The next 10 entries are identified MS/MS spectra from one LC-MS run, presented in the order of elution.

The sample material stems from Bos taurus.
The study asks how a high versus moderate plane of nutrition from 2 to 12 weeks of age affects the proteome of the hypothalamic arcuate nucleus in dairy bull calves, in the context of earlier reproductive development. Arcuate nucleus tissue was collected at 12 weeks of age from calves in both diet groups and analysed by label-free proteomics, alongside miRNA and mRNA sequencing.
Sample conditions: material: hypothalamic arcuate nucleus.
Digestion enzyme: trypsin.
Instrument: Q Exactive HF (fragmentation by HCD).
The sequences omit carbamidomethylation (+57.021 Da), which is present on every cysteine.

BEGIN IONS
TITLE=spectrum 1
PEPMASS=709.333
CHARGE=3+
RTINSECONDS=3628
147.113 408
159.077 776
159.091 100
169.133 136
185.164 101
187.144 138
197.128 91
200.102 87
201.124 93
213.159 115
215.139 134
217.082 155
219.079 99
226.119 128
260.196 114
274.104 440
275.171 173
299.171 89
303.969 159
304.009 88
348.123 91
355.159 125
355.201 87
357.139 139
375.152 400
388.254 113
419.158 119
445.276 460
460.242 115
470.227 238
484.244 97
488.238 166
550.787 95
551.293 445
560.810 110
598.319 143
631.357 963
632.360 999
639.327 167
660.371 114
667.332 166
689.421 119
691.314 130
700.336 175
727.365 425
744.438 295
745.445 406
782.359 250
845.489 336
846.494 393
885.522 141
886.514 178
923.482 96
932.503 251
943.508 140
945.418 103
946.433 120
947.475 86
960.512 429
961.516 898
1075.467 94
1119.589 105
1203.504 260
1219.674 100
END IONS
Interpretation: DKPSAVEPVEEYDYEDLK
Confidence in the match: highly likely, 90%
Lower-ranked matches: none
Elemental formula: C94H140N20O36
Matched intensity: 15%
Measured neutral mass: 2124.977 Da
Annotated peaks:
y1 147.113
b2-H2O 226.119
y2 260.196
b6 598.319
y5 667.332
y11-H2O(2+) 691.314
b7 727.365
y6 782.359
b9 923.482
y7 945.418
y9 1203.504

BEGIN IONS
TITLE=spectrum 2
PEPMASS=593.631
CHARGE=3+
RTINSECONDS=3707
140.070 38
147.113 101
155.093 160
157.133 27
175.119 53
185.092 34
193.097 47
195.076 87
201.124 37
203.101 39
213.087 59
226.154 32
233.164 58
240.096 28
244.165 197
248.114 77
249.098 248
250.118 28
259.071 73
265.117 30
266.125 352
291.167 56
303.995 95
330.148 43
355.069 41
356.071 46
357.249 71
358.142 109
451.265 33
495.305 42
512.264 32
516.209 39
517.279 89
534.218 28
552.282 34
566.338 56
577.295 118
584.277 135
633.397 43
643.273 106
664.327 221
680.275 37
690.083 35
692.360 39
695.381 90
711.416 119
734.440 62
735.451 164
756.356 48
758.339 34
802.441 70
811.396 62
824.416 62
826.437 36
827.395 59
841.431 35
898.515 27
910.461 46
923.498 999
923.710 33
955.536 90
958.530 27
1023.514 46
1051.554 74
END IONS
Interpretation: RPLQAEEQALSM(+15.99)DFK
Confidence in the match: highly likely, 90%
Lower-ranked matches: none
Elemental formula: C76H123N21O26S
Matched intensity: 13%
Measured neutral mass: 1777.871 Da
Annotated peaks:
y1 147.113
b3-H2O(2+) 175.119
b4 495.305
b9(2+) 512.264
b5 566.338
y5 643.273
y6-CH4SO 692.360
b6 695.381
y6 756.356
b7 824.416
y7 827.395
b9 1023.514

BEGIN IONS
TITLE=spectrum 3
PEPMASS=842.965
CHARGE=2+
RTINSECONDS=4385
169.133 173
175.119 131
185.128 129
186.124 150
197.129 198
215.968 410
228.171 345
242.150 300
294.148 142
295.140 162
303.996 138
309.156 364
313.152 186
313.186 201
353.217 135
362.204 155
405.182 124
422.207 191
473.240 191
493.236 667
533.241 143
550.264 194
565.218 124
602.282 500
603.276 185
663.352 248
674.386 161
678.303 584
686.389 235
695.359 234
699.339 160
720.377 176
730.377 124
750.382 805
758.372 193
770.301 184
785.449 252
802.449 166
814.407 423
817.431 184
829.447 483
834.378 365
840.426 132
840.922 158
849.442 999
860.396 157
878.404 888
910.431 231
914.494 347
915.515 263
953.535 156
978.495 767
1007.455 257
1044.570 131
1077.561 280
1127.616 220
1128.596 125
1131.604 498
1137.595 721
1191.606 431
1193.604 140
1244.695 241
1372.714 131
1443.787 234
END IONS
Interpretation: LQAQLSELQAQLSQK
Confidence in the match: highly likely, 90%
Lower-ranked matches: none
Elemental formula: C72H125N21O25
Matched intensity: 14%
Measured neutral mass: 1683.915 Da
Annotated peaks:
b2 242.150
b3 313.186
y3 362.204
y6 674.386
y7 802.449
y8 915.515
y9 1044.570
y10 1131.604
b11-NH3 1193.604
y11 1244.695
y13 1443.787

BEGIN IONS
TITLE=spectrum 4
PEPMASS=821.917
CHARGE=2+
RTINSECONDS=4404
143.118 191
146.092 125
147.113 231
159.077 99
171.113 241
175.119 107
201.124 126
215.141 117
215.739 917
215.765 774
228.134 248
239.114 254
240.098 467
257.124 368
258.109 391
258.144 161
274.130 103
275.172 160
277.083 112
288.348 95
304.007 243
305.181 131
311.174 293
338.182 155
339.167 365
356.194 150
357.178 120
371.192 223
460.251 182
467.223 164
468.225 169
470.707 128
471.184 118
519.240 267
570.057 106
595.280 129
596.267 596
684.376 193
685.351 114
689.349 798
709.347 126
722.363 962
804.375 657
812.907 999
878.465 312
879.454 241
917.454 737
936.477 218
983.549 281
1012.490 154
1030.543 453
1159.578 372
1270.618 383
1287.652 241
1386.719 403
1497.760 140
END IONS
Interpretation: QQVQELLDGLDEQK
Confidence in the match: almost certain, 99%
Lower-ranked matches: none
Elemental formula: C69H115N19O27
Matched intensity: 63%
Measured neutral mass: 1641.819 Da
Annotated peaks:
internal-GL-CO 143.118
y1 147.113
internal-GL 171.113
internal-QV 228.134
b2-H2O 239.114
b2-NH3 240.098
b2 257.124
internal-QE 258.109
y2-NH3 258.144
y2 275.172
b3-H2O 338.182
b3-NH3 339.167
b3 356.194
internal-VQE 357.178
internal-QEL 371.192
b4-NH3 467.223
y4 519.240
b5-H2O 595.280
b5-NH3 596.267
y12-NH3(2+) 685.351
y6 689.349
b6-NH3 709.347
y7 804.375
parent-H2O(2+) 812.907
y8 917.454
b8-H2O 936.477
y9 1030.543
y10 1159.578
y11-NH3 1270.618
y11 1287.652
y12 1386.719
y13-NH3 1497.760

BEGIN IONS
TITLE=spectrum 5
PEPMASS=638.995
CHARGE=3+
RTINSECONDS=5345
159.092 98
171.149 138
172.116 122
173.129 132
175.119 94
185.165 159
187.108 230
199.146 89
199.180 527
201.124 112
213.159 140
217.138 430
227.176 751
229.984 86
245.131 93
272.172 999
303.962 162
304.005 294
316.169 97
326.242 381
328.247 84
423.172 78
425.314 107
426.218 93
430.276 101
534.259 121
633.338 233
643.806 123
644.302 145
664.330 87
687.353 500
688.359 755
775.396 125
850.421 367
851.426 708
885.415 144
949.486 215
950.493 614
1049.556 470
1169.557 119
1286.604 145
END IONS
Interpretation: VLEGHSDFINGLVFDPR
Confidence in the match: highly likely, 90%
Lower-ranked matches: none
Elemental formula: C87H131N23O26
Matched intensity: 19%
Measured neutral mass: 1913.963 Da
Annotated peaks:
y1 175.119
a2 185.165
b2 213.159
y2 272.172
y4 534.259
y5 633.338
b8 885.415
b11 1169.557
Another precursor seems to contribute: LLVVYPWTQR (2+, m/z 637.87): b2 227.176, b3 326.242, b4 425.314, y5 687.353, y6 850.421, y7 949.486

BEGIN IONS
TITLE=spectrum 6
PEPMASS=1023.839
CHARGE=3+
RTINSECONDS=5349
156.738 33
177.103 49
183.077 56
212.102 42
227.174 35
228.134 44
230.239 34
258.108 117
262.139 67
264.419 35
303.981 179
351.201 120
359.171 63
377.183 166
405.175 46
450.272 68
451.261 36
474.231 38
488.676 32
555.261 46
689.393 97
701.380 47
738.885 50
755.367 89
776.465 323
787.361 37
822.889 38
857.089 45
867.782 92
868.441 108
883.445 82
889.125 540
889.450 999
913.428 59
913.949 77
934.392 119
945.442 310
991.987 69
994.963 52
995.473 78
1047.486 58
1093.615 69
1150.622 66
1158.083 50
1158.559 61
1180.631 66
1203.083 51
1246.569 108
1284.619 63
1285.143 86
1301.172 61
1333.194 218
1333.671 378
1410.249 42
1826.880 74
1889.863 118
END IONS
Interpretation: EAGFPPGVVNIVPGYGPTAGAAISSHM(+15.99)DVDK
Confidence in the match: highly likely, 90%
Lower-ranked matches: none
Elemental formula: C136H209N35O44S
Matched intensity: 33%
Measured neutral mass: 3068.495 Da
Annotated peaks:
b2-H2O 183.077
b3 258.108
y2 262.139
internal-PPGV 351.201
a4 377.183
b4 405.175
internal-PPGVV 450.272
b8 755.367
y8 934.392
y19(2+) 945.442
y20(2+) 994.963
y20(2+)+i 995.473
y9 1047.486
y23(2+) 1158.083
b12 1180.631
y12 1246.569
y26(2+) 1284.619
y27-CH4SO(2+) 1301.172
y27(2+) 1333.194
y19 1889.863

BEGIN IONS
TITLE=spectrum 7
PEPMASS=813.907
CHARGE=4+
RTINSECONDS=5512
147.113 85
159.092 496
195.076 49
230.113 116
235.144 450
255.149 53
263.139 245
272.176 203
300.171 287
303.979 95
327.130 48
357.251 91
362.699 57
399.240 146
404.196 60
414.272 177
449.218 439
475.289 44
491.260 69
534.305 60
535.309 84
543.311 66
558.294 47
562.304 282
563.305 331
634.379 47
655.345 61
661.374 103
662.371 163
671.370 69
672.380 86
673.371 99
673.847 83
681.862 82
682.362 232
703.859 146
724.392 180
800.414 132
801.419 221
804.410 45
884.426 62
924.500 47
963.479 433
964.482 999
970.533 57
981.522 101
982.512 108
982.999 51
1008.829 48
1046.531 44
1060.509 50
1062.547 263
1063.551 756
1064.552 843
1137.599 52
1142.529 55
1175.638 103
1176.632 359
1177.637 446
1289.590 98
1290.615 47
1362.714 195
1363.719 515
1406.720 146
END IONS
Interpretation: TQGEDVRVEGAFPVTM(+15.99)LPGDGVGPELMHAVK
Confidence in the match: highly likely, 90%
Lower-ranked matches: none
Elemental formula: C141H226N38O46S2
Matched intensity: 37%
Measured neutral mass: 3251.599 Da
Annotated peaks:
y1 147.113
b2 230.113
internal-PGDG 327.130
y9(2+) 491.260
internal-PVTM(+15.99)L 558.294
y13(2+) 655.345
y14(2+) 703.859
y17(2+) 884.426
y8 924.500
b18-H2O(2+) 963.479
y9-NH3 964.482
y9 981.522
y19(2+) 982.512
y10-NH3 1063.551
y10-NH3+i 1064.552
y11 1137.599
b11 1142.529
b12 1289.590
y14 1406.720
Another precursor seems to contribute: YVWLVYEQEGPLK (2+, m/z 812.42): b2 263.139, y3 357.251, y4 414.272, b3 449.218, y5 543.311, b4 562.304, b5 661.374, y6 671.370, y7 800.414, y9 1062.547, y10 1175.638

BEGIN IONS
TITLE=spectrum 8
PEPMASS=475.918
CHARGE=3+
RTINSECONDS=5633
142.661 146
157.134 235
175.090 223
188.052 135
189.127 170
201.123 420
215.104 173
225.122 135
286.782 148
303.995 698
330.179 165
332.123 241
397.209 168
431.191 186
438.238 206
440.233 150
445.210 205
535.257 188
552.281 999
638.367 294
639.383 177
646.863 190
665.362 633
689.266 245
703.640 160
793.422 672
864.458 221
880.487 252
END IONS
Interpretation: VDFSLAGALNSGFK
Confidence in the match: highly likely, 90%
Lower-ranked matches: none
Elemental formula: C65H100N16O20
Matched intensity: 49%
Measured neutral mass: 1424.732 Da
Annotated peaks:
internal-SL 201.123
b2 215.104
y8(2+) 397.209
b4-H2O 431.191
y4 438.238
y5-NH3 535.257
y5 552.281
y6 665.362
y8 793.422
y9 864.458

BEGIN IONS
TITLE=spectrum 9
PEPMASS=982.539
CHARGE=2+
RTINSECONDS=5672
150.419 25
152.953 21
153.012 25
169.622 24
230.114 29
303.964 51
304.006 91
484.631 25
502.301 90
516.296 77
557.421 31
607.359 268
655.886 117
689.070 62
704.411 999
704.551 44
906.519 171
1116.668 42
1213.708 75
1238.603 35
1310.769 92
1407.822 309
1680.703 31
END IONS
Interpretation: DASSPVPPPPIPPPVPPFR
Confidence in the match: highly likely, 90%
Lower-ranked matches: none
Elemental formula: C94H142N22O24
Matched intensity: 82%
Measured neutral mass: 1963.063 Da
Annotated peaks:
internal-PPPPI 502.301
y4 516.296
y11(2+) 607.359
y12(2+) 655.886
y13(2+) 704.411
y8 906.519
y10 1116.668
y11 1213.708
y12 1310.769
y13 1407.822

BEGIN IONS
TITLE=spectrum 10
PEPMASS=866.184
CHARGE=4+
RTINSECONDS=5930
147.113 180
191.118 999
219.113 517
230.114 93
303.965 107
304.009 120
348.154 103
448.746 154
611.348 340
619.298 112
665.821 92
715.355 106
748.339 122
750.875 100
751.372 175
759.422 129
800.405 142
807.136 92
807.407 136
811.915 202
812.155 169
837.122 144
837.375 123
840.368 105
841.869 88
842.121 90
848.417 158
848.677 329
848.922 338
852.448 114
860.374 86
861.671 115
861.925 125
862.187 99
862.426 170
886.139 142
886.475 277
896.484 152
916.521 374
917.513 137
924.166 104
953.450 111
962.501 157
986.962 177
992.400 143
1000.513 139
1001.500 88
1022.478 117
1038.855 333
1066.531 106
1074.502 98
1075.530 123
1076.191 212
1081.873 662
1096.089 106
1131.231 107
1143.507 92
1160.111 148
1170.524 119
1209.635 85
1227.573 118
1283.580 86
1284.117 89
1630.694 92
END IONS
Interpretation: AFEDDDITHVEGSVDPVRDIEIIHEELQLK
Confidence in the match: highly likely, 90%
Lower-ranked matches: none
Elemental formula: C151H237N39O54
Matched intensity: 49%
Measured neutral mass: 3460.707 Da
Annotated peaks:
y1 147.113
a2 191.118
b2 219.113
b3 348.154
y7(2+) 448.746
y15(3+) 611.348
y6 759.422
y22(3+) 852.448
parent-H2O(4+) 861.671
parent-NH3(4+) 861.925
y23(3+) 886.139
y23(3+)+i 886.475
y7 896.484
y15(2+) 916.521
y26(3+) 1000.513
y27(3+) 1038.855
y28(3+) 1081.873
b10 1143.507
y20(2+) 1160.111
b21(2+) 1170.524
y21(2+) 1209.635
b15 1630.694